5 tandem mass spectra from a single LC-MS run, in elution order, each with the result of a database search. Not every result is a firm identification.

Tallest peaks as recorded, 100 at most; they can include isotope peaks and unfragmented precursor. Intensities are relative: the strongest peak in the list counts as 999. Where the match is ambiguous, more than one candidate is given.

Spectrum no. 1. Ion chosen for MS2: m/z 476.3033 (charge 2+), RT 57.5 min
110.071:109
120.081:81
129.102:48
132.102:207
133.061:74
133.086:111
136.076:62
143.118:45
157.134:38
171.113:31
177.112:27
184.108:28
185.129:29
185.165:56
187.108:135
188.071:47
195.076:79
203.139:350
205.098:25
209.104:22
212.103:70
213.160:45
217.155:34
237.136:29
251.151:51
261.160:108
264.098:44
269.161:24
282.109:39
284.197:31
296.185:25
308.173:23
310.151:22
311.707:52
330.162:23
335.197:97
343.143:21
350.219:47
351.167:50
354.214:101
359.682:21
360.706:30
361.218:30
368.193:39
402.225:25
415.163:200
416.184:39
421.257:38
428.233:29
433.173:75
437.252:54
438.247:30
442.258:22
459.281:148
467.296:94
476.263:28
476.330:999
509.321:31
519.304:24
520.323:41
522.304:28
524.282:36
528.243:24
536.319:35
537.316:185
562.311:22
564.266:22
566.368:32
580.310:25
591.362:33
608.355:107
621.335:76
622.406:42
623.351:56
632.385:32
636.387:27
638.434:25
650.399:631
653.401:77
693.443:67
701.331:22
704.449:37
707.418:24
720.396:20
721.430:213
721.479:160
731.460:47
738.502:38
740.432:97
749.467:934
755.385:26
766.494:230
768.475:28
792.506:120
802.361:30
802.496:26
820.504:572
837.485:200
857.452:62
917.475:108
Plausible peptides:
- KTHAVLVAL	very likely, 90%
Ion assignments: y1 +L (132.10), y2 +A (203.14), b4 (438.25), b5 +V (537.32), b5^2 (269.16), b6 +L (650.40), b7 +V (749.47), b8 +A (820.50), y2-H2O (185.13), y3-H2O (284.20), b5-H2O (519.30), b6-H2O (632.39), b7-H2O (731.46), b8-H2O (802.50), a5 (509.32), a6 (622.41), a8 (792.51), precursor-H2O^2 (467.30), internal-AV-CO (143.12), internal-AV (171.11), internal-VL-CO (185.17), internal-HA (209.10), internal-VL (213.16), internal-HAV (308.17), internal-THA (310.15), internal-HAVL (421.26), immonium H (110.07)

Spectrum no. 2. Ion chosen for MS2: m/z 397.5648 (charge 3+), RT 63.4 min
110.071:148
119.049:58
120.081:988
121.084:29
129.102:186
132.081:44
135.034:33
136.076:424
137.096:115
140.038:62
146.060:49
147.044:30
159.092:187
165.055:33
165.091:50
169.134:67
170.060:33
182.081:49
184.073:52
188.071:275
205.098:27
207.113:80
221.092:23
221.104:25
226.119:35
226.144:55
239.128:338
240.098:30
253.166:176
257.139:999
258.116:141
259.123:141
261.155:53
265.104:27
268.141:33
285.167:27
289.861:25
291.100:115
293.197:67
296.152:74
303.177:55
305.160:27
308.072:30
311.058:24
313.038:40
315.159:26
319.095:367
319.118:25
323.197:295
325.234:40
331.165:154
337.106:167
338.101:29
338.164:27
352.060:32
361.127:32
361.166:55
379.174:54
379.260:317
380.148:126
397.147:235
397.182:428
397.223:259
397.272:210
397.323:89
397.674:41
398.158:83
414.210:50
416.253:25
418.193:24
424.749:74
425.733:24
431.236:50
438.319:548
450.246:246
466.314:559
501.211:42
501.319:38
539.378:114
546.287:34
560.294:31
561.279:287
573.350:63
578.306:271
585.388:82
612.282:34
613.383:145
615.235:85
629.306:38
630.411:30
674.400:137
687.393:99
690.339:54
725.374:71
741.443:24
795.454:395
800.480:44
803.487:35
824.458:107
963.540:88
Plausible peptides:
- LRPVFQQRF	very likely, 90%
Ion assignments: y3 +QRF (450.25), y4 +Q (578.31), y5 +F (725.37), b4 (466.31), b5 +F (613.38), b6 +Q (741.44), y2-NH3 (305.16), y4-H2O (560.29), y4-NH3 (561.28), b2-NH3 (253.17), a4 (438.32), a5 (585.39), immonium F (120.08), immonium F isotope (121.08)

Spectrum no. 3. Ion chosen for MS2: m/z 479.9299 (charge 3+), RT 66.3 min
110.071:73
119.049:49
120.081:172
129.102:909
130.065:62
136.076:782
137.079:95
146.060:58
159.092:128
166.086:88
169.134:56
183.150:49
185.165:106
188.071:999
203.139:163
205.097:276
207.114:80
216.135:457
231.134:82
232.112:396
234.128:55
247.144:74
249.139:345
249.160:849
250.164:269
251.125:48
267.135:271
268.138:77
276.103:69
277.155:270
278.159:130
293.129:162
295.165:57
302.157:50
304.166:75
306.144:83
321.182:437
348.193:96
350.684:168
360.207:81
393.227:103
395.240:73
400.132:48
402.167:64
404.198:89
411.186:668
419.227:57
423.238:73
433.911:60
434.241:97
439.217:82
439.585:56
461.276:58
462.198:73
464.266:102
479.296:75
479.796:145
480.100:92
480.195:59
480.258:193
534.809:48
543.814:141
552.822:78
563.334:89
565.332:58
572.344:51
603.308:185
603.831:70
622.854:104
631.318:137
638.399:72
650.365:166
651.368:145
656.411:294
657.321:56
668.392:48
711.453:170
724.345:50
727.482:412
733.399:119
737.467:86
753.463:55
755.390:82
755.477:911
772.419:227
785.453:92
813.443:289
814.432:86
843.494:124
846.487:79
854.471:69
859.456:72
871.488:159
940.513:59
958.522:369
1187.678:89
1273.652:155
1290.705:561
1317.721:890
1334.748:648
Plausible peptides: unidentified

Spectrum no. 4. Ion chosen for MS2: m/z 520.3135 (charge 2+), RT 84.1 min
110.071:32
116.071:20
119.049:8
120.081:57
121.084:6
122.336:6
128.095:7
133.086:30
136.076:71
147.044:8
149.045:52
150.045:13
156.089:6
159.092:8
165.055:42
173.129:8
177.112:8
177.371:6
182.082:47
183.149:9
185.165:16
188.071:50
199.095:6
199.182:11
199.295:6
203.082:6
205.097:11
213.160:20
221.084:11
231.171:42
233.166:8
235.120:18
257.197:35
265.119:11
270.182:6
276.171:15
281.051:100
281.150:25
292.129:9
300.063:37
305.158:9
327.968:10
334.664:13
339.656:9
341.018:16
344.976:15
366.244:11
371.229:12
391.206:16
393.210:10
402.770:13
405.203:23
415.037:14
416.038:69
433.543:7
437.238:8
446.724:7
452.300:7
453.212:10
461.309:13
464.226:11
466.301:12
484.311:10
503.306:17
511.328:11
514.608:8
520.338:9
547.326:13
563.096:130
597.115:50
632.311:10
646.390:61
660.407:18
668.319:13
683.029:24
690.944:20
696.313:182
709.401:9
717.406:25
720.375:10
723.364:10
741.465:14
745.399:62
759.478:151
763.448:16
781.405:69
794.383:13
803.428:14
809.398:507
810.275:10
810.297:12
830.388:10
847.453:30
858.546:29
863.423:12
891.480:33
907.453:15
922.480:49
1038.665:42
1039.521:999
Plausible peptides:
- FKTAVVLVY	very likely, 85%
Ion assignments: y1 +Y (182.08), y2 +V (281.15), b2 +FK (276.17), b5 +TAV (547.33), b6 +V (646.39), b7 +L (759.48), b8 +V (858.55), b7-H2O (741.47), immonium F (120.08), immonium Y (136.08), immonium F isotope (121.08)

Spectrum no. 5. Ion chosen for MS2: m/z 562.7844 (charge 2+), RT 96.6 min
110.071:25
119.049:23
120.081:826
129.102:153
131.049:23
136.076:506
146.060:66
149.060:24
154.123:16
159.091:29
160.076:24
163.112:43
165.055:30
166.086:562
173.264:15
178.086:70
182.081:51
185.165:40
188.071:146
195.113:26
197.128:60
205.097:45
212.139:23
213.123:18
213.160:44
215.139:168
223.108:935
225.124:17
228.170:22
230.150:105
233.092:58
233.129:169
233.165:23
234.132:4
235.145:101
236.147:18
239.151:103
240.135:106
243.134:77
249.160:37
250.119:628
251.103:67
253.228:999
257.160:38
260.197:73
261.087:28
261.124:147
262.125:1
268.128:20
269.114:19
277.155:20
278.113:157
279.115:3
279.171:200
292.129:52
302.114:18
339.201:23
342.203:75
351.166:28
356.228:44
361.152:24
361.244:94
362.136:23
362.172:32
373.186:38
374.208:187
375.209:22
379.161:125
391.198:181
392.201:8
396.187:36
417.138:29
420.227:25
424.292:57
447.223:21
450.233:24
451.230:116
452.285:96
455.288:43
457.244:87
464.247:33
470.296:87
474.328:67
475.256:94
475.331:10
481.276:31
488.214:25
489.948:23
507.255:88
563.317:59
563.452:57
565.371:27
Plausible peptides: not identified

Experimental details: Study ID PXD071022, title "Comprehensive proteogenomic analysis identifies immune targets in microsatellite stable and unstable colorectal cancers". The sample originates from Homo sapiens. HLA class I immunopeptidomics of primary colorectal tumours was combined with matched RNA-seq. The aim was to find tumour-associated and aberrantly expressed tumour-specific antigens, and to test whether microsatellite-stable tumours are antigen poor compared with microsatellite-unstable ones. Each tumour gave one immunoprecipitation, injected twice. Sample details: material: primary tumor tissue (colon); clinical group: colorectal adenocarcinoma; extract: HLA class I peptides (W6/32 immunoprecipitation). The peptides under study were measured in the absence of a protease digestion step. Acquisition was done on Orbitrap Ascend.